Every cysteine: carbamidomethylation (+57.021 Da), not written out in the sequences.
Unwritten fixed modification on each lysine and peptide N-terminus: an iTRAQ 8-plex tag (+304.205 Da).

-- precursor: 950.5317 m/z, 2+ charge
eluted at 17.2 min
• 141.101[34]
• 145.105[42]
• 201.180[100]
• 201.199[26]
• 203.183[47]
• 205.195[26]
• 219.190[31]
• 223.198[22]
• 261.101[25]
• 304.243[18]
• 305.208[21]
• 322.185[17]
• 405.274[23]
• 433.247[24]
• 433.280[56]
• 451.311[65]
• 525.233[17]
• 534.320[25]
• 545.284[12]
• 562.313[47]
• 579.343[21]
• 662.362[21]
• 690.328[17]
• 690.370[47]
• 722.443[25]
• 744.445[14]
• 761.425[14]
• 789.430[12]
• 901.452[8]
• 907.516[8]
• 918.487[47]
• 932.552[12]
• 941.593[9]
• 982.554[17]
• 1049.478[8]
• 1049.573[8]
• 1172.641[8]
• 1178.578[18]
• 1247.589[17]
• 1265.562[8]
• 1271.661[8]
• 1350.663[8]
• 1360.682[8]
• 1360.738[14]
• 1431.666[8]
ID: QEQVEMESLAK
Posterior probability: 0.99
Modified residues: only the fixed ones; Chemical formula: C67[13C]14H138N20[15N]2O27S; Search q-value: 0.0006; Species: Rattus norvegicus; Observed mass: 1899.049 Da; Residues whose order the peaks leave open: M6-E7, S8-A10
Peak labels:
• 141.101[34] ?
• 145.105[42] ?
• 201.180[100] ?
• 201.199[26] ?
• 203.183[47] ?
• 205.195[26] ?
• 219.190[31] ?
• 223.198[22] ?
• 261.101[25] ?
• 304.243[18] ?
• 305.208[21] ?
• 322.185[17] ?
• 405.274[23] a_1
• 433.247[24] ?
• 433.280[56] b_1
• 451.311[65] y_1
• 525.233[17] ?
• 534.320[25] a_2
• 545.284[12] b_2-NH3
• 562.313[47] b_2
• 579.343[21] ?
• 662.362[21] ?
• 690.328[17] ?
• 690.370[47] b_3
• 722.443[25] ?
• 744.445[14] ?
• 761.425[14] ?
• 789.430[12] b_4
• 901.452[8] b_5-NH3
• 907.516[8] ?
• 918.487[47] b_5
• 932.552[12] ?
• 941.593[9] ?
• 982.554[17] y_6
• 1049.478[8] ?
• 1049.573[8] ?
• 1172.641[8] ?
• 1178.578[18] b_7
• 1247.589[17] b_8-H2O
• 1265.562[8] ?
• 1271.661[8] ?
• 1350.663[8] ?
• 1360.682[8] b_9-H2O
• 1360.738[14] ?
• 1431.666[8] ?

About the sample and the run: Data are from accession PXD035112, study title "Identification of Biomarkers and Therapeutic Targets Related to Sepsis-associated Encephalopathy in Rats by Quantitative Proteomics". Species: Rattus norvegicus. Sample details: strain: Sprague-Dawley; material: whole brain tissue; time: 24 h after surgery; mixed groups: cecal ligation and puncture sepsis and sham surgery. The digesting enzyme was trypsin. Mass spectrometer: TripleTOF 5600.